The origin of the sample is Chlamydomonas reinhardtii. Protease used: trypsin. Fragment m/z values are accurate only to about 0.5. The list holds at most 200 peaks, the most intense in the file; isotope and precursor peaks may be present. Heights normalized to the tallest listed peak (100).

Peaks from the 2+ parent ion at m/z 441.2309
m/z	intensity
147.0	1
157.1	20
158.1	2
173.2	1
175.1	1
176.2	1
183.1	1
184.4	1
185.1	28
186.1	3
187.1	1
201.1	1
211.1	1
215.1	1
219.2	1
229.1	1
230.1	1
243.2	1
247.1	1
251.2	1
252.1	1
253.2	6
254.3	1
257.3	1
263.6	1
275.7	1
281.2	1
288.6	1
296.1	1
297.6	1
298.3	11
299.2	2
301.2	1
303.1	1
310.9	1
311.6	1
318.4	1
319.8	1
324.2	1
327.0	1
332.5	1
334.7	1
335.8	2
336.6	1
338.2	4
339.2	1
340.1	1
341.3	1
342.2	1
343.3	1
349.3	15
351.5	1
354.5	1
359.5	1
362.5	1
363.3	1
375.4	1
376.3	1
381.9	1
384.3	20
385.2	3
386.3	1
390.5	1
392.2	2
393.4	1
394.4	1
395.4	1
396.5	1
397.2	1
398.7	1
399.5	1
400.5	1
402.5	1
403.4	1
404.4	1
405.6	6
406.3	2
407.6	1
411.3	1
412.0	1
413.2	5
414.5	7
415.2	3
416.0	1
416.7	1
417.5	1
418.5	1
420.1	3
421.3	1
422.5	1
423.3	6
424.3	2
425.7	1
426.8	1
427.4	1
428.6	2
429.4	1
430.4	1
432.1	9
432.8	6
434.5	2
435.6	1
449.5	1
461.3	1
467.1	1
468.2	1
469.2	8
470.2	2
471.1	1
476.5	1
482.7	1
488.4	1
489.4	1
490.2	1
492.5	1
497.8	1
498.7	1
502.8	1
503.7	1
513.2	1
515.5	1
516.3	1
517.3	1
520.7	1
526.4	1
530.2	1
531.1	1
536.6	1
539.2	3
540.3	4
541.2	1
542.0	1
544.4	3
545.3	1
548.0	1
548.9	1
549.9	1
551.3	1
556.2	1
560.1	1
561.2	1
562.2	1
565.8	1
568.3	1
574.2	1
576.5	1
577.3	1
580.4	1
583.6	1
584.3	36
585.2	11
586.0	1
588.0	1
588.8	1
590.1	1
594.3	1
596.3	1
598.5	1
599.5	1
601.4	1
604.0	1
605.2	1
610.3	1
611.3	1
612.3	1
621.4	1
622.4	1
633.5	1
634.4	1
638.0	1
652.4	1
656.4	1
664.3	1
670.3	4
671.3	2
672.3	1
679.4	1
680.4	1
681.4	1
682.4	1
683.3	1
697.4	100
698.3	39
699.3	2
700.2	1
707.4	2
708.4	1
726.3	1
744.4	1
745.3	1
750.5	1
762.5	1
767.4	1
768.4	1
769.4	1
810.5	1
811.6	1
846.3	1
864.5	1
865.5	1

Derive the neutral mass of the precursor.
Mass (neutral) 880.447 Da, computed as (m/z − 1.00728) × 2.

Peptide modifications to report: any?
Negative.

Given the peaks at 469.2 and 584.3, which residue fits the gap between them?
Measured gap 115.1 versus residue mass 115.0: a match to aspartate (D).

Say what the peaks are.
338.2	y2
469.2	y3
584.3	y4
697.4	y5
349.3	y5++
185.1	b2
298.3	b3
413.2	b4
544.4	b5
157.1	a2 or y1-H2O
432.1	precursor-H2O++
470.2	y3 isotope
545.3	b5 isotope
585.2	y4 isotope
698.3	y5 isotope

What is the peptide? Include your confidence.
ALLDMYR (99%)

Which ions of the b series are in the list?
b2, b3, b4 and b5.

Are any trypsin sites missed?
Missed sites: 0.